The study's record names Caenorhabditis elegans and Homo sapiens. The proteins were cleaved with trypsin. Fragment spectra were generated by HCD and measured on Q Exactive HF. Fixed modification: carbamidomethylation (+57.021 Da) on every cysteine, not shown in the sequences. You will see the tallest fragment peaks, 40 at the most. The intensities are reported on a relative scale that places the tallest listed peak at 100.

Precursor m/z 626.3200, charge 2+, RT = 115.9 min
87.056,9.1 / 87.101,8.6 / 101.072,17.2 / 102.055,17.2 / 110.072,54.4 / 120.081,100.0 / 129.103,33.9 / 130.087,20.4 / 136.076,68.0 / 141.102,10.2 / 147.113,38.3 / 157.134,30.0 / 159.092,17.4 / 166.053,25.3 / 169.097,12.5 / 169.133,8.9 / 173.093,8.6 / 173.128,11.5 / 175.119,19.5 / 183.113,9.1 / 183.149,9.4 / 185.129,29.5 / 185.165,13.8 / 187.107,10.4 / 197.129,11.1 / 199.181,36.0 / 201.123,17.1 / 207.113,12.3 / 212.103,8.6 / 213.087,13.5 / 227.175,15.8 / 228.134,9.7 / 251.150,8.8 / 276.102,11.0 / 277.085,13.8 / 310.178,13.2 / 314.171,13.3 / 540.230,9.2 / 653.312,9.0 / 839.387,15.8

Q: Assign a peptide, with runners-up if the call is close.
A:
* LAEVWLDDYK	99%

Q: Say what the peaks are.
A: 136.076 [immonium Y], 147.113 [y1], 129.103 [y1-H2O], 157.134 [a2], 185.129 [b2], 130.087 [y1-NH3], 159.092 [immonium W], 102.055 [immonium E], 839.387 [y6], 314.171 [b3], 310.178 [y2], 540.230 [y4], 653.312 [y5]

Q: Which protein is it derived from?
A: Polypeptide N-acetylgalactosaminyltransferase 5 (gly-5, Q95ZJ1, Caenorhabditis elegans), residues 428 to 437.